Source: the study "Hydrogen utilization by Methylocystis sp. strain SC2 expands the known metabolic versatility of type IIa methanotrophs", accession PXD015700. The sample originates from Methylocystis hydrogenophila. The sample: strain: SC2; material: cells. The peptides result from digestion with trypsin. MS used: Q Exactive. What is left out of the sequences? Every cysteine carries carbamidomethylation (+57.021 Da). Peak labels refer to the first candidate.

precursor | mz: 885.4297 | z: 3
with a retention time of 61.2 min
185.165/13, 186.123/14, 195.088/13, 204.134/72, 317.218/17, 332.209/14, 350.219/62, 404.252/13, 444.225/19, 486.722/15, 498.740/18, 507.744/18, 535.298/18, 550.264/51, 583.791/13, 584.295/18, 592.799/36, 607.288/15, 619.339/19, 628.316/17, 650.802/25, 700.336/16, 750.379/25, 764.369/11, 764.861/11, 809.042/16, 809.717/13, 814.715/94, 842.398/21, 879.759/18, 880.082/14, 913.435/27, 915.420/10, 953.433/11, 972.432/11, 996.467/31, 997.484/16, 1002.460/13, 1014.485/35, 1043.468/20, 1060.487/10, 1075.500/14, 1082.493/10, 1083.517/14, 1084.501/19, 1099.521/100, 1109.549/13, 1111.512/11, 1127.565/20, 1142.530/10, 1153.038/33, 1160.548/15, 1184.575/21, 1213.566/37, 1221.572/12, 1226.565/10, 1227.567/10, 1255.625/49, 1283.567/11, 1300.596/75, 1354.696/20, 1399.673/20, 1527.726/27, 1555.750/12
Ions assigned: y2 = 204.134; y3 = 317.218; y4 = 404.252; y6 = 619.339; y7 = 750.379; y8++ = 444.225; y9 = 1002.460; y10 = 1099.521; y10++ = 550.264; y11 = 1213.566; y11++ = 607.288; y12 = 1300.596; y12++ = 650.802; y13 = 1399.673; y13++ = 700.336; y15 = 1527.726; y15++ = 764.369; y22++ = 1153.038; y23++ = 1221.572; y23+++ = 814.715; b3 = 350.219; b5 = 535.298; b7 = 842.398; b8 = 913.435; b9 = 1014.485; b9++ = 507.744; b10 = 1127.565; b11++ = 592.799; b12 = 1255.625; b12++ = 628.316; b13 = 1354.696; b20++ = 1075.500; y2-H2O = 186.123; y10-NH3 = 1082.493; y12-NH3 = 1283.567; b3-H2O = 332.209; b9-H2O = 996.467; b9-H2O++ = 498.740; b10-H2O = 1109.549; b11-H2O++ = 583.791; a2 = 185.165; p-NH3+++ = 879.759; internal-HG = 195.088; b11-H2O++ isotope = 584.295
First choice: LVHGQCFATIGAVSNPDHMNTSIGK
Certainty: toss-up
Lower-ranked matches: LVHGQCFATLGAVSNPDHMNTSIGK [toss-up]
The I/L forms fit the peaks equally well.
Observed mass: 2653.267 Da